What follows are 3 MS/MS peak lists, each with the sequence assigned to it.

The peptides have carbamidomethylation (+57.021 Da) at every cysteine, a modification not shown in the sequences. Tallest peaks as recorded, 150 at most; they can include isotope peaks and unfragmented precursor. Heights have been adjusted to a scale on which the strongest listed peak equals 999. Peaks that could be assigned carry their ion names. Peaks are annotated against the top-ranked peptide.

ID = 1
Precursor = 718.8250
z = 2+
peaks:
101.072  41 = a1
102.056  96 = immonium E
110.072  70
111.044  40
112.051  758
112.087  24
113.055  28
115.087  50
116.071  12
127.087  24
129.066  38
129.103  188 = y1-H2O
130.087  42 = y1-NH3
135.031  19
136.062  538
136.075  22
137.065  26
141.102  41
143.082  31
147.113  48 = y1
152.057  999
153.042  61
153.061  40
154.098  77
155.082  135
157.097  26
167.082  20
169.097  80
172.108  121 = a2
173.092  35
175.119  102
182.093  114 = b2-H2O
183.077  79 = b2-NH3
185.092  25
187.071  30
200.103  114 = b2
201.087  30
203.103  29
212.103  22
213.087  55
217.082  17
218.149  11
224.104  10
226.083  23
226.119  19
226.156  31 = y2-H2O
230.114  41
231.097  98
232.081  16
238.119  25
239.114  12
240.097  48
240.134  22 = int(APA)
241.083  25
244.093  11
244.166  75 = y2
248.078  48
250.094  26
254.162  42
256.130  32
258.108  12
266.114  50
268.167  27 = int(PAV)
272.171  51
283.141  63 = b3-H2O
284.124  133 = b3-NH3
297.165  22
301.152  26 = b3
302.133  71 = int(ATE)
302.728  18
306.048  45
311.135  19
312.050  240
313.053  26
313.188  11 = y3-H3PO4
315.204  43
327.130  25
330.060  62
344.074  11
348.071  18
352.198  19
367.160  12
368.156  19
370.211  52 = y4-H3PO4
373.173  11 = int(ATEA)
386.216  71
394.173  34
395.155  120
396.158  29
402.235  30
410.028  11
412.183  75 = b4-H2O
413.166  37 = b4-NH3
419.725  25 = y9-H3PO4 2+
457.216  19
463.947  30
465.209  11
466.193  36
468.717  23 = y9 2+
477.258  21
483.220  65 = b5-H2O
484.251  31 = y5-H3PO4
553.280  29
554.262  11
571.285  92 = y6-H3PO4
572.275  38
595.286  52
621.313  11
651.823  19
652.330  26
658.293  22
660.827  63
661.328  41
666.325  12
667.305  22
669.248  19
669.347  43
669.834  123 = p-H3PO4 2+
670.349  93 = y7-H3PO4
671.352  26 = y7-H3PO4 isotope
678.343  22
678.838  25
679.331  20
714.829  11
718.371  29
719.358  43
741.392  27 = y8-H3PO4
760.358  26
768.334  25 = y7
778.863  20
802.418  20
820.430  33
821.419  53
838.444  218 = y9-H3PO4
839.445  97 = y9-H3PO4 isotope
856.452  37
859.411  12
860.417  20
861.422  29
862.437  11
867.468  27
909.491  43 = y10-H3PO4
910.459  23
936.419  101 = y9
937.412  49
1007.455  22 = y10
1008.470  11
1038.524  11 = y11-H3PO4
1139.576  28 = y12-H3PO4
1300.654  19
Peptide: QATEAPAVSNGS[Phospho]PK
P(correct): 95%
Bonds covered: 7 of 13
Observed mass: 1435.635 Da
Stretches of unproven order: Q1-A2, P6-A7, V8-S12

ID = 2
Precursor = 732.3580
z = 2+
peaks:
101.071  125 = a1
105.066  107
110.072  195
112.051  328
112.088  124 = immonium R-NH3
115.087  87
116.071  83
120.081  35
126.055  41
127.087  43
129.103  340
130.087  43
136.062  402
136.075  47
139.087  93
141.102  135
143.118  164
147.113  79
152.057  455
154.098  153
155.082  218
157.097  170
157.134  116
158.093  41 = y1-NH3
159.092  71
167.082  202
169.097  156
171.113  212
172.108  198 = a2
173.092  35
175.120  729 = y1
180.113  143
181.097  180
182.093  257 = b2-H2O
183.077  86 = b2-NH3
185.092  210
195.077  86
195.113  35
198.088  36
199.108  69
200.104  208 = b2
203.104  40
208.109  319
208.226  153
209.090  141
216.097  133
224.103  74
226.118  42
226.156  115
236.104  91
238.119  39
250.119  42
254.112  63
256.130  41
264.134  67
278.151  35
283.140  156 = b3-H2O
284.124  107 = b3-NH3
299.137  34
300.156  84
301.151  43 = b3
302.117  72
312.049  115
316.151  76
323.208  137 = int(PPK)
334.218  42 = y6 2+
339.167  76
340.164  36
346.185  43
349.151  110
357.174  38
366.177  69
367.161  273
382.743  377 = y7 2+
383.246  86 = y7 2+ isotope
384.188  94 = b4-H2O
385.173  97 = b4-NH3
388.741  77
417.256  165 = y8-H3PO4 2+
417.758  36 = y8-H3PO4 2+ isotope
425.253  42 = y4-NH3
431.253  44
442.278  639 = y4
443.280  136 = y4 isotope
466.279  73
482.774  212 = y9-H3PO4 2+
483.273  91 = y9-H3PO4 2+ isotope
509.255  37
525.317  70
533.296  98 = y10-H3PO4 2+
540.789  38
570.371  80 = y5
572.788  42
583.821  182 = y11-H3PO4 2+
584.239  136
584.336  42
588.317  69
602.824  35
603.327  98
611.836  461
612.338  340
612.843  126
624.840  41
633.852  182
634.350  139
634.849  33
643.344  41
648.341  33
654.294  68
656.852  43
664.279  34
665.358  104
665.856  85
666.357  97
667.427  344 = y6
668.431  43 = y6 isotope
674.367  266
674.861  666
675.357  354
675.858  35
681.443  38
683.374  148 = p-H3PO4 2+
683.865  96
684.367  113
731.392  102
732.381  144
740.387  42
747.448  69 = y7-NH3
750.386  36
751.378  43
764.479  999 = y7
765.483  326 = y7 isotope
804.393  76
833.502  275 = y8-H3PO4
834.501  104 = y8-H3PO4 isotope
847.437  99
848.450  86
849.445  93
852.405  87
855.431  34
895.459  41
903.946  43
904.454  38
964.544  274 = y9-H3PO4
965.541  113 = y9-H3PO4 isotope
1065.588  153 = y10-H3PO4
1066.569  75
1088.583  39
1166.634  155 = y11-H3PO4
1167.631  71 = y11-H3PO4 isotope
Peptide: QATTMS[Phospho]PPKPAVR
P(correct): 99%
Bonds covered: 7 of 12
Observed mass: 1462.701 Da
Stretches of unproven order: Q1-A2, T4-S6, P10-V12

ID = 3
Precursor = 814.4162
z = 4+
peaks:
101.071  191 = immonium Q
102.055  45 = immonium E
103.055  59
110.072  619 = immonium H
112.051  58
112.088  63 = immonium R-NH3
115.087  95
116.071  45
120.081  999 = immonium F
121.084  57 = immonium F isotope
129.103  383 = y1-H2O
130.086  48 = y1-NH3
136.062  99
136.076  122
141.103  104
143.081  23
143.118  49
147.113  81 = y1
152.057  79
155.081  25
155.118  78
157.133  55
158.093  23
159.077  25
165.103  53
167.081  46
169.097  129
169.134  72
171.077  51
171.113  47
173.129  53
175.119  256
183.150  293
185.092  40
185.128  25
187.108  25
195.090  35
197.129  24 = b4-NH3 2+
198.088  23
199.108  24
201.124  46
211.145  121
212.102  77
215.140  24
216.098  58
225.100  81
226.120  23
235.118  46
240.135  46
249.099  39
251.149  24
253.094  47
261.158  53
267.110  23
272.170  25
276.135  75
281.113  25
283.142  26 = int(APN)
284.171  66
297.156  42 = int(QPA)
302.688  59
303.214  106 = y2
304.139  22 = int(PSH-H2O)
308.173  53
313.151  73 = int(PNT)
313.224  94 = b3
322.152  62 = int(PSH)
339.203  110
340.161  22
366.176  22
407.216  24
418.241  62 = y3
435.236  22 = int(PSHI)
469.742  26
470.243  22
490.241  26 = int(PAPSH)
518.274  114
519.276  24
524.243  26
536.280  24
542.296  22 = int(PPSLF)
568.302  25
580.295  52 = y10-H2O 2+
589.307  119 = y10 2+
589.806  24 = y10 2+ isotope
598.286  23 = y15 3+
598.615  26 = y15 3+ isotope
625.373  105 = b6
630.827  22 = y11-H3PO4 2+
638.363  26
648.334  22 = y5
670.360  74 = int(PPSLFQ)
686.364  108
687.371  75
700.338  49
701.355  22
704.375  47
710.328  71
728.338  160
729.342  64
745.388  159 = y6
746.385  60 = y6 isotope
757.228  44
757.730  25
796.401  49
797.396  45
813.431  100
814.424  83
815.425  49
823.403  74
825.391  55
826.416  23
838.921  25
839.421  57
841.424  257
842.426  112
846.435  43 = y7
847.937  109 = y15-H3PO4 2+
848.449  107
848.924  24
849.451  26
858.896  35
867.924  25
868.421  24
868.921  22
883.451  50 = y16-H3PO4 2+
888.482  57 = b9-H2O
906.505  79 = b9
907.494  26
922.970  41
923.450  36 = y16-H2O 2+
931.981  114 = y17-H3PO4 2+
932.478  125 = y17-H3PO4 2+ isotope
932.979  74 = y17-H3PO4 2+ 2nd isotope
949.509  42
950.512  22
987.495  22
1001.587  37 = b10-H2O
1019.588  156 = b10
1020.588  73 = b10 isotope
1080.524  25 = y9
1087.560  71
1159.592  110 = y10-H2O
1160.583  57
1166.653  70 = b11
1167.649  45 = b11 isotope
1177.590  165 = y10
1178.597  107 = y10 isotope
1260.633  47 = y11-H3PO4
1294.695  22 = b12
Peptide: KLAPNTPPSLFQPAPSHIT[Phospho]PPHTPTEDRK
P(correct): 90%
Other candidates: KLAPNTPPSLFQPAPS[Phospho]HITPPHTPTEDRK (10%)
Bonds covered: 15 of 28
Observed mass: 3253.636 Da
Stretches of unproven order: K1-A3, P4-T6, P7-S9, P13-A14, P15-T19, P21-H22, T25-E26

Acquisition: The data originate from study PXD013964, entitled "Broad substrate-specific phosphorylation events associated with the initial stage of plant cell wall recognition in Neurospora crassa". The sample comes from Neurospora crassa. Recorded for this sample: strain: FGSC 2489; genotype: wild type; medium: Vogel's salts, pre-grown on 2% sucrose; treatment: D-xylose; dose: 2 mM; time: 2 minute; extract: IMAC phosphopeptide enrichment. The protein sample was treated with trypsin for digestion. MS used: Q Exactive.